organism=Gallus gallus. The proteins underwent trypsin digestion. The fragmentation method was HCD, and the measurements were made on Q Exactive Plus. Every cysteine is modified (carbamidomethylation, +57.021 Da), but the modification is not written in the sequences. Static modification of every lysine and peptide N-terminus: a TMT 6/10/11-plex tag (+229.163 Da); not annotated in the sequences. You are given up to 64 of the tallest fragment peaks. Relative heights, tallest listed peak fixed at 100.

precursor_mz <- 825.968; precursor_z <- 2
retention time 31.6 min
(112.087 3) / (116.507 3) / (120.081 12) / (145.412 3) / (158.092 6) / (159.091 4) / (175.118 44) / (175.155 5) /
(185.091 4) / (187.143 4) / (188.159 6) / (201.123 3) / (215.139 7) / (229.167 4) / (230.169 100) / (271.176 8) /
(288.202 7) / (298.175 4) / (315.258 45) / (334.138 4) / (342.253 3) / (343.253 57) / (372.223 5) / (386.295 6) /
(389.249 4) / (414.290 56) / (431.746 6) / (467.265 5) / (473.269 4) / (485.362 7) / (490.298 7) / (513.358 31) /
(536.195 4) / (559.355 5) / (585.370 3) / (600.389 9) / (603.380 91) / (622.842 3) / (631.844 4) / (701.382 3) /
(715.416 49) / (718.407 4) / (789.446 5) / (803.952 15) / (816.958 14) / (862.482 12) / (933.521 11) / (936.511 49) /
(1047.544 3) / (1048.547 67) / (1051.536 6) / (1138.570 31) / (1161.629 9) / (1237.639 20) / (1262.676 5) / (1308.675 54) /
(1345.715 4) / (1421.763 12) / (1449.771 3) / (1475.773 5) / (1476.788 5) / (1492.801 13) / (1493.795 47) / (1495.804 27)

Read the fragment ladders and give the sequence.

The 2+ precursor at m/z 825.968 corresponds to a neutral mass of 1649.921 Da.

From a start of water plus a proton (19.018), the y ions read from the C-terminal end:
y1 175.118: +156.100 = R
y2 288.202: +113.084 = L/I
y3 389.249: +101.047 = T
y4 490.298: +101.049 = T
y5 603.380: +113.082 = L/I
y6 718.407: +115.027 = D
y7 789.446: +71.039 = A
y8 936.511: +147.065 = F
y9 1051.536: +115.025 = D
y10 1138.570: +87.034 = S
y11 1237.639: +99.069 = V
y12 1308.675: +71.036 = A
Remainder from the last y ion to MH+: 342.25 = L/I with the terminal +229.16

The b-ion series, read from the N-terminus, with a start of 1.007 (one proton):
b1 343.253: +342.246 = L/I with the terminal +229.16
b2 414.290: +71.037 = A
b3 513.358: +99.068 = V
b4 600.389: +87.031 = S
b5 715.416: +115.027 = D
b6 862.482: +147.066 = F
b7 933.521: +71.039 = A
b8 1048.547: +115.026 = D
b9 1161.629: +113.082 = L/I
b10 1262.676: +101.047 = T
Final b -> MH+ less water: 370.24 = a gap of unknown composition

For the matched peptide, IAVSDFADITTLR, the calculated mass is 1649.919 Da. Telling L from I takes more than these masses.

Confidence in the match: 99%
Fragment assignments:
- 112.087: immonium R-NH3
- 120.081: immonium F
- 158.092: y1-NH3
- 175.118: y1
- 187.143: internal IT-CO
- 215.139: internal IT
- 230.169: tag ion
- 271.176: y2-NH3
- 288.202: y2
- 315.258: a1
- 334.138: internal DFA
- 343.253: b1
- 372.223: y3-NH3
- 386.295: a2
- 389.249: y3
- 414.290: b2
- 473.269: y4-NH3
- 485.362: a3
- 490.298: y4
- 513.358: b3
- 585.370: y5-H2O
- 600.389: b4
- 603.380: y5
- 701.382: y6-NH3
- 715.416: b5
- 718.407: y6
- 789.446: y7
- 816.958: parent-H2O++
- 862.482: b6
- 933.521: b7
- 936.511: y8
- 1048.547: b8
- 1051.536: y9
- 1138.570: y10
- 1161.629: b9
- 1237.639: y11
- 1262.676: b10
- 1308.675: y12
- 1345.715: b11-H2O